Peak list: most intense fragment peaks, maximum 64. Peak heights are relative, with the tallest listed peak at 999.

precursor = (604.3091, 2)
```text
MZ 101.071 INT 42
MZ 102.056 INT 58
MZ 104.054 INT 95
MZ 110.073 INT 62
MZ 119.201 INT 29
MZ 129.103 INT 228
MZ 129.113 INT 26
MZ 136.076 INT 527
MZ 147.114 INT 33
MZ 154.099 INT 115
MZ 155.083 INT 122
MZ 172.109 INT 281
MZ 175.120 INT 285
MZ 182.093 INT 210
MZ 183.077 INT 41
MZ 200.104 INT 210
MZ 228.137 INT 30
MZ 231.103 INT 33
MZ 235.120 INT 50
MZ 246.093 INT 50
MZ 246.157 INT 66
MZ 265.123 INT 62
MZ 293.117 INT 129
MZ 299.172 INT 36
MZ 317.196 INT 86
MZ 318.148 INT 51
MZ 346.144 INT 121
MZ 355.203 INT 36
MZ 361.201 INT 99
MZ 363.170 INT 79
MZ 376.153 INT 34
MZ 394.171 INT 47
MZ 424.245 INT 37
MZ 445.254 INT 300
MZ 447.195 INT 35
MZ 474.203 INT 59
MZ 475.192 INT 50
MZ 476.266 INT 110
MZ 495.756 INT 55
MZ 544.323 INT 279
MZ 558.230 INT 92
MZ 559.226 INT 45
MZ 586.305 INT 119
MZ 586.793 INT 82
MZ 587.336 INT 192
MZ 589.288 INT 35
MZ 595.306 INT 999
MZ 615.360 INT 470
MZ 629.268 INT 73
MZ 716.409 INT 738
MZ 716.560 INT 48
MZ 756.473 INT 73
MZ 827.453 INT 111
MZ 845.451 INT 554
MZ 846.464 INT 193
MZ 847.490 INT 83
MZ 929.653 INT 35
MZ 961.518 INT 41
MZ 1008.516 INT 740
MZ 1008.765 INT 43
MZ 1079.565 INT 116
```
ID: QAYETAVQAAR
Estimated probability: 99%
Mods: none
Theoretical neutral mass: 1206.5993 Da
Mass error: +3.6 ppm
Bond coverage: 9 of 10
Observed mass: 1206.604 Da
Interpreted peaks:
595.306: prec-18^2+
1008.516: y9
716.409: y7
845.451: y8
136.076: Y immonium
615.360: y6
445.254: y4
175.120: y1
172.109: a2
544.323: y5
200.104: b2
182.093: b2-18
293.117: internal YE
346.144: b3-17
317.196: y3
363.170: b3
246.157: y2
474.203: b4-18
102.056: E immonium
495.756: y9-18^2+
101.071: a1
183.077: b2-17
299.172: internal AVQ
228.137: internal VQ
129.113: R immonium

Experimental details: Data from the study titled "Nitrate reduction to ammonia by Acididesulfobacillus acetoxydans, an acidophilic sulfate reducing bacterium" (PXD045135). Species of origin: Acididesulfobacillus acetoxydans. Conditions of this sample: strain: DSM 29876; material: cells; medium: anoxic basal medium with glycerol and yeast extract; time: mid-exponential phase; treatment: sulfate as electron acceptor (20 mM sulfate). The digestion used trypsin. The mass spectrometer used was Orbitrap Exploris 480, with HCD as the fragmentation method.